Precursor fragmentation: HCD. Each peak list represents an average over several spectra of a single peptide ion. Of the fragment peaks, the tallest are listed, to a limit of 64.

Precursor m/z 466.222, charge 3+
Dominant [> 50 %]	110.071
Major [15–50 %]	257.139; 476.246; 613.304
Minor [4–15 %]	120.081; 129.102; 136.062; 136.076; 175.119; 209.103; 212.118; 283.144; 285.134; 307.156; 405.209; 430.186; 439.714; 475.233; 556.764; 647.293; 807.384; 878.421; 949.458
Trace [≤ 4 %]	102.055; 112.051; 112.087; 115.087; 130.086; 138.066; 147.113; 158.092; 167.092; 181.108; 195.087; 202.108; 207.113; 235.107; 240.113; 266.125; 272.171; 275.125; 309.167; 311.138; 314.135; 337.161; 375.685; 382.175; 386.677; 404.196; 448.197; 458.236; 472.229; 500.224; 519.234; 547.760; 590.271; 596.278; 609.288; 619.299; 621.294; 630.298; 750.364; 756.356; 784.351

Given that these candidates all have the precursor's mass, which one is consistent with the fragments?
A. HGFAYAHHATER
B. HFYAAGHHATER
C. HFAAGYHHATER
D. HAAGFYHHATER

(B)
Matching b and y ions: 11 for A, 21 for B, 12 for C and 12 for D.

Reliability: confident, 99%
Peak annotations: 102.06 is E immonium; 110.07 is H immonium; 112.09 is R-NH3 immonium; 120.08 is F immonium; 136.08 is Y immonium; 158.09 is y1-NH3; 167.09 is GH-CO internal; 175.12 is y1; 181.11 is HA-CO internal; 195.09 is GH internal; 207.11 is YA-CO internal; 209.10 is HA internal; 235.11 is YA internal; 257.14 is a2; 266.13 is AGH internal; 275.13 is HH internal; 283.14 is FY-CO internal; 285.13 is b2; 307.16 is y5++; 311.14 is FY internal; 337.16 is AAGH internal; 375.69 is y6++; 382.18 is FYA internal; 404.20 is y7++; 405.21 is y3; 430.19 is b3-H2O; 439.71 is y8++; 448.20 is b3; 458.24 is y4-H2O; 475.23 is y9++; 476.25 is y4; 519.23 is b4; 547.76 is y10-H2O++; 556.76 is y10++; 590.27 is b5; 596.28 is y5-NH3; 613.30 is y5; 619.30 is a6; 621.29 is y11-H2O++; 630.30 is y11++; 647.29 is b6; 750.36 is y6; 756.36 is a7; 784.35 is b7; 807.38 is y7; 878.42 is y8; 949.46 is y9